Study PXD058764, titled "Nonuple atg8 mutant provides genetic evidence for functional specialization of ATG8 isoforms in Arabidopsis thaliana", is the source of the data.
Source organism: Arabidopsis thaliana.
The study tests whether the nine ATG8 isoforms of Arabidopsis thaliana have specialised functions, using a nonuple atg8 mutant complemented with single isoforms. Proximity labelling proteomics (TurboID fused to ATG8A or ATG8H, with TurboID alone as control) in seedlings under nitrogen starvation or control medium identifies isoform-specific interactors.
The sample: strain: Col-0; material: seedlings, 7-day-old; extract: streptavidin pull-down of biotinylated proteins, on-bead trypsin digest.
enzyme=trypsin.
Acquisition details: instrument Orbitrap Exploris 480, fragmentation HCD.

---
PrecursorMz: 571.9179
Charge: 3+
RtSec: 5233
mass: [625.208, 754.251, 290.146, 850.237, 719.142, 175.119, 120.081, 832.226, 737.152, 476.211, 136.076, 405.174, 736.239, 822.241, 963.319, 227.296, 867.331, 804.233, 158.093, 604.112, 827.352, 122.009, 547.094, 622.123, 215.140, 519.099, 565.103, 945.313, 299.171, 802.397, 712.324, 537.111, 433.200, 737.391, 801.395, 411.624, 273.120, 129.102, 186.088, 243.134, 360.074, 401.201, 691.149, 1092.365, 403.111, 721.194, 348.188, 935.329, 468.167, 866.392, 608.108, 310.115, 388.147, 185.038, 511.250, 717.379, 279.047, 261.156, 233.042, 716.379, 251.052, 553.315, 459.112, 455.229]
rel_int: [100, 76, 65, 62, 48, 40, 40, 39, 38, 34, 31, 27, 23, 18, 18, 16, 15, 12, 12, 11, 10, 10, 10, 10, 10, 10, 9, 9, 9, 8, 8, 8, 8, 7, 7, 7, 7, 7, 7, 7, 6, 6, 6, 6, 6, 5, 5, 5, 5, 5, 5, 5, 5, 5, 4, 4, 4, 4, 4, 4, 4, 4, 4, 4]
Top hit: NAIYDYFDSNYSNK
Estimated confidence: almost certain
Chemical formula: C77H104N18O27 | Monoisotopic mass: 1712.7318 Da | Precursor error: +0.0 ppm | Explained intensity: 16% | Cleavages seen: 7 of 13 | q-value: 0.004 | Order not fixed by the main ion series: N1-A2, Y4-F7, S9-N10, N13-K14
Interpreted peaks:
ion	m/z
y(2)	261.156
y(3)	348.188
y(4)	511.250
y(6)	712.324
y(7)	827.352
b(2)	186.088
b(3)	299.171
y(1)-18	129.102
y(7)-18(2+)	405.174
a(2)	158.093
F immonium	120.081
Y immonium	136.076